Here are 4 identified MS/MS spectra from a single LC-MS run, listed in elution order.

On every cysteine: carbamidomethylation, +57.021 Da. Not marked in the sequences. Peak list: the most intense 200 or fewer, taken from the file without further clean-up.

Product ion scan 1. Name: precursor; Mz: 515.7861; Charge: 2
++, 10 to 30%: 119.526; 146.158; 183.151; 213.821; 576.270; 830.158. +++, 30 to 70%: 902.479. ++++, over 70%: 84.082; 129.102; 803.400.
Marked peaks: 576.270 -> y5+, 803.400 -> y7+ +NL, 902.479 -> y8+ +V, 84.082 -> immonium K-NH3
Rank 1: KVNLDANTR - probable
Theoretical neutral mass: 1029.5567 Da
Explained intensity: 57%
Protein match: Translational GTPase TypA (typA, A0ACD4B2Q7)

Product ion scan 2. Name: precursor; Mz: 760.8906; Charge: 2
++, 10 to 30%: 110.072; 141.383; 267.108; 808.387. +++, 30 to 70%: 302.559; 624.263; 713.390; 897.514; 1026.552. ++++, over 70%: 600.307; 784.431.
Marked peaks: 600.307 -> y6+, 713.390 -> y7+ +L, 784.431 -> y8+ +A, 897.514 -> y9+ +I, 1026.552 -> y10+ +E, 624.263 -> b5+, 808.387 -> b7+ +IA, 267.108 -> int. EH, 110.072 -> immonium H
Rank 1: LDEHEIALGAPAER - probable
Theoretical neutral mass: 1519.7631 Da
Explained intensity: 86%

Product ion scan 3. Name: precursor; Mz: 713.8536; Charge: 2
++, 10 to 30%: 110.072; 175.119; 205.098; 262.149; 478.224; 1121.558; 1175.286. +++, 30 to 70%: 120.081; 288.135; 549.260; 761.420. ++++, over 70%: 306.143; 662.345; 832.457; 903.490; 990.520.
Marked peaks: 175.119 -> y1+ +R, 262.149 -> y2+ +S, 478.224 -> y4+ +SE, 549.260 -> y5+ +A, 662.345 -> y6+ +I, 761.420 -> y7+ +V, 832.457 -> y8+ +A, 903.490 -> y9+ +A, 990.520 -> y10+ +S, 1121.558 -> y11+ +M, 205.098 -> b2+ +FG, 306.143 -> b3+ +T, 288.135 -> b3-H2O+, 120.081 -> immonium F
Rank 1: FGTMSAAVIASESR - secure
Theoretical neutral mass: 1425.6922 Da
Explained intensity: 93%
Protein match: Orotidine-5'-phosphate decarboxylase (pyrF, A0AAJ5VE74)

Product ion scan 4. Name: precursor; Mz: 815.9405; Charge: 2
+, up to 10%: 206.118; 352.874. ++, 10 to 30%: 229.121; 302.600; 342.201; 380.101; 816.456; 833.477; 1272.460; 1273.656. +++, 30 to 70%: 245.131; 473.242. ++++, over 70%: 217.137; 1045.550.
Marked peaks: 833.477 -> y8+, 1045.550 -> y10+ +PD, 1273.656 -> y12+ +DL, 245.131 -> b2+ +MI, 473.242 -> b4+ +ID, 217.137 -> a2+, 342.201 -> int. IID
Rank 1: MIIDLPDTTVSQVAK - probable
Theoretical neutral mass: 1629.8648 Da
Explained intensity: 80%

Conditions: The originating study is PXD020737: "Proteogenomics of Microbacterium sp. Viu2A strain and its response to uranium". This sample is of Microbacterium sp. origin. The sample: strain: Viu2A. The protease here was trypsin. The instrument used was Q Exactive HF.